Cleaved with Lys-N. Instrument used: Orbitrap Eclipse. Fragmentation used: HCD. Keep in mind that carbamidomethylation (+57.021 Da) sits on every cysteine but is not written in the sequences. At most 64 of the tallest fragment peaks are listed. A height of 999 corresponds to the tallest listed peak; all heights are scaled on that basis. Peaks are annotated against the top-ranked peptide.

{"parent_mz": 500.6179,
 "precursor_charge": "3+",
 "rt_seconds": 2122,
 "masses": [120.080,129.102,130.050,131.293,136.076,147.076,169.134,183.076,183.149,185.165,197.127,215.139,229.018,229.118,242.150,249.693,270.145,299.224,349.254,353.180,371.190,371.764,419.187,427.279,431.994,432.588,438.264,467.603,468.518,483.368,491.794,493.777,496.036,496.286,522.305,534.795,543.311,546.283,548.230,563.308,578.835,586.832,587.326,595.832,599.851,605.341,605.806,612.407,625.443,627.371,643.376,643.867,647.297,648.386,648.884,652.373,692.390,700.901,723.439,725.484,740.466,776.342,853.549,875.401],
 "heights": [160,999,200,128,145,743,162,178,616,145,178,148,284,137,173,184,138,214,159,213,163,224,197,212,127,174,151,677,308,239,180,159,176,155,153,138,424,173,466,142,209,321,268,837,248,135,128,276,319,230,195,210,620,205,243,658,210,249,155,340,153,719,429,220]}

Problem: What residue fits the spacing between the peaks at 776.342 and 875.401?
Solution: The gap amounts to 99.059; the matching residue is valine (V) at residue mass 99.068.

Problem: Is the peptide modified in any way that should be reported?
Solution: No, none.

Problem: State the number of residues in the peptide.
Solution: A total of 13 residues.

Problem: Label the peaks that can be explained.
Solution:
mz,ion
419.19,y3
548.23,y4
647.30,y5
776.34,y6
875.40,y7
129.10,b2++
625.44,b6
853.55,b8
427.28,b8++
130.05,y1-H2O

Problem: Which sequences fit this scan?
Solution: KKGVIVVEVEDRE
Confidence: 99%
Alternative assignments: n/a

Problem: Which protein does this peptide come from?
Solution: Translational activator of cytochrome c oxidase 1 (TACO1, Q9BSH4), residues 185 to 197.